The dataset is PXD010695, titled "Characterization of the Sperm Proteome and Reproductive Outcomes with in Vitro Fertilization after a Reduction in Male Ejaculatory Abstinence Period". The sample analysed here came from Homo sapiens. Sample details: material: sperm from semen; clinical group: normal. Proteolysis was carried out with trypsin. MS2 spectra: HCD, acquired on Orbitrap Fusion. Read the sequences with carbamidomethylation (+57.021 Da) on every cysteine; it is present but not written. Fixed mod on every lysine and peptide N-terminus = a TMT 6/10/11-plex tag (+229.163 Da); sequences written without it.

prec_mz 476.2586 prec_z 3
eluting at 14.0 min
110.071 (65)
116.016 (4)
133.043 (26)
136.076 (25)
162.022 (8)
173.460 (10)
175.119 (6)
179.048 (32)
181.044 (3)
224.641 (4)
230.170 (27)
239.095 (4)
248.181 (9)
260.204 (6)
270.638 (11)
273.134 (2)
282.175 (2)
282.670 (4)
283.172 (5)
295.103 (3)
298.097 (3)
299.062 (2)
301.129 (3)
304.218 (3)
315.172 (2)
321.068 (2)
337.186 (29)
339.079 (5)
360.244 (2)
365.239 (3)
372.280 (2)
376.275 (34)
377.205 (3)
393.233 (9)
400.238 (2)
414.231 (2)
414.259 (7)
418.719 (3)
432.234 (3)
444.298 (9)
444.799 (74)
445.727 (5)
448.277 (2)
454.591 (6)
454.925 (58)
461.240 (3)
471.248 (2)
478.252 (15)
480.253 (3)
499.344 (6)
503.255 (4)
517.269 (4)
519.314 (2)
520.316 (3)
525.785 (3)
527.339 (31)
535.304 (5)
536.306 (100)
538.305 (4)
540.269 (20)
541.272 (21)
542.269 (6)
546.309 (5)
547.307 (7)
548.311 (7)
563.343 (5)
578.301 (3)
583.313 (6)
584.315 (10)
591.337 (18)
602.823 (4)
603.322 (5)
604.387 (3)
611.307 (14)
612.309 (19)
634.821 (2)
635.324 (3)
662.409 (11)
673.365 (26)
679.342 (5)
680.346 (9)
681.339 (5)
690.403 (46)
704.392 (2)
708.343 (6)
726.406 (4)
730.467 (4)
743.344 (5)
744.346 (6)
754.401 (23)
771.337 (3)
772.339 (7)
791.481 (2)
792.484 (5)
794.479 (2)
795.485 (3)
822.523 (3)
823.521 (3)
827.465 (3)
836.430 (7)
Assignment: M[Oxidation]TLYHCK (prob. 99%)
Elemental formula: C57[13C]8H105N13[15N]2O16S2 | Theoretical neutral mass: 1425.7514 Da | Precursor error: +1.8 ppm | Share of listed intensity explained: 52% | Protein: Ribonuclease 4 (RNASE4, P34096) | Organism: Homo sapiens | Precursor neutral mass: 1425.754 Da | Order taken from the database: none
Peak labels: 110.07 = imm H | 133.04 = imm C(cam) | 136.08 = imm Y | 230.17 = tag ion | 337.19 = y3(2+) | 376.28 = y1 | 377.21 = b1 | 418.72 = y4(2+) | 454.93 = precursor-CH4SO(3+) | 478.25 = b2 | 517.27 = y6-NH3(2+) | 525.79 = y6(2+) | 527.34 = b3-CH4SO | 536.31 = y2 | 563.34 = a3 | 591.34 = b3 | 673.37 = y3 | 690.40 = b4-CH4SO | 726.41 = a4 | 754.40 = b4 | 827.47 = b5-CH4SO | 836.43 = y4